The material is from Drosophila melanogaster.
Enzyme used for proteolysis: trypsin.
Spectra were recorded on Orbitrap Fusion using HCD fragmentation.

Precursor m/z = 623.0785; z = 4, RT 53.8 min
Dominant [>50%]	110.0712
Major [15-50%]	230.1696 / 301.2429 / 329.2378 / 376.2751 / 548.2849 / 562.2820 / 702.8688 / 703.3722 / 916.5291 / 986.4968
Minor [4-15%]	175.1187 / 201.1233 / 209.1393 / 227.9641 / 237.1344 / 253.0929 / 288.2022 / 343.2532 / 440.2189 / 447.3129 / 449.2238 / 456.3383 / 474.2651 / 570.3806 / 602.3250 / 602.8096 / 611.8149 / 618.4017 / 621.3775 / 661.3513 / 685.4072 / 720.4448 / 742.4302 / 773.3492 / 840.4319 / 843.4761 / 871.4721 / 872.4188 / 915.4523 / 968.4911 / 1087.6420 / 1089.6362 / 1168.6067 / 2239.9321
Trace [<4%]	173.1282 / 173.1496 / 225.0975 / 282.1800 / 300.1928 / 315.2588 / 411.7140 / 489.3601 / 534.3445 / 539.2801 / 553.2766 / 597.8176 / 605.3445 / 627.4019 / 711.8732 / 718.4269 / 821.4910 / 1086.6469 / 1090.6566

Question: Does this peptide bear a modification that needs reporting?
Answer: Yes. Modification(s): a TMT 6/10/11-plex tag on the N-terminus.

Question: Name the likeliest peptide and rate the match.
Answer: (+229.16)-ILNDGEDHVVTVQHTQGELR
Probability: 0.99

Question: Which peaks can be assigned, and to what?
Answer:
H immonium	110.0712
cleaved tag	230.1696
b7	986.4968
y6	703.3722
b8(2+)	562.2820
b11-H2O(2+)	702.8688
y2	288.2022
b9(2+)	611.8149
b4	685.4072
y5	602.3250
b10(2+)	661.3513
y4	474.2651
b2	456.3383
b1	343.2532
y1	175.1187
y7	840.4319
y8	968.4911
internal-VT	201.1233
b3	570.3806
internal-HV-CO	209.1393
internal-DH	253.0929
b6	871.4721
a6	843.4761
b5	742.4302
b9-H2O(2+)	602.8096
y10	1168.6067
internal-HV	237.1344
internal-VT-CO	173.1282
y7-H2O(2+)	411.7140
internal-DH-CO	225.0975
a1	315.2588
b11(2+)	711.8732
b8-H2O(2+)	553.2766
internal-VVT	300.1928
internal-VVT-H2O	282.1800

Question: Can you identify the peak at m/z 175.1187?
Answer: The annotation at m/z 175.1187 is y1, which stands for the last residue (R), charge 1+.

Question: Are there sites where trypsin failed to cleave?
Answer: No missed cleavages.